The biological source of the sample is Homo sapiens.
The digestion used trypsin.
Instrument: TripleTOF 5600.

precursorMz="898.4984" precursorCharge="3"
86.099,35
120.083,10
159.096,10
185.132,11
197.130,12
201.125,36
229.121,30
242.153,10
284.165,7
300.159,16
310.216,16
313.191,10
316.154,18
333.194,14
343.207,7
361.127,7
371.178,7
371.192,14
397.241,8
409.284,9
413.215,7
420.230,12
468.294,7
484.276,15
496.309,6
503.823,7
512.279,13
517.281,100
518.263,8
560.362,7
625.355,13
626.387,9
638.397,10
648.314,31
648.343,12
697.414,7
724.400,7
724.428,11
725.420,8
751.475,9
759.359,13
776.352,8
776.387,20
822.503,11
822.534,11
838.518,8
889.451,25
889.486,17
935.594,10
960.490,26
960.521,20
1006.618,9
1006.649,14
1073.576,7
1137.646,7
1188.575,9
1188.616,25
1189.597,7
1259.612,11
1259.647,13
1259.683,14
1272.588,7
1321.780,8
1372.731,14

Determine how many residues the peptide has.
Length: 25 residues.

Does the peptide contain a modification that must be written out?
No, none.

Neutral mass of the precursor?
Result 2692.473 Da; calc: (m/z − 1.00728) × 3.

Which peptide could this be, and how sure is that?
DLSPVIVTQLALAIADLALQMPSWK (near certain, 99%)

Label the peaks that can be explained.
L/I immonium at 86.099, W immonium at 159.096, int(PV) at 197.130, a2 at 201.125, b2 at 229.121, int(QL) at 242.153, int(IAD) at 300.159, int(PVI) at 310.216, int(QLA) at 313.191, b3 at 316.154, y2 at 333.194, int(AIAD) at 371.192, int(PVIV) at 409.284, y3 at 420.230, a5 at 484.276, b5 at 512.279, y4 at 517.281, b6 at 625.355, y5 at 648.314, b7 at 724.428, y6-NH3 at 759.359, y6 at 776.387, y7 at 889.451, y8 at 960.490, y9 at 1073.576, b11 at 1137.646, y10 at 1188.616, y11 at 1259.647, b13 at 1321.780, y12 at 1372.731

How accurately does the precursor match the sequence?
Error in ppm: -5.2 (calculated m/z 898.5031).

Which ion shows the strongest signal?
The ion y4 gives the peak at m/z 517.281; it corresponds to the last 4 residues (PSWK), charge 1+.

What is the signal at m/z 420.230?
m/z 420.230 represents y3, namely the last 3 residues (SWK), charge 1+.

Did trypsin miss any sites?
Count: 0.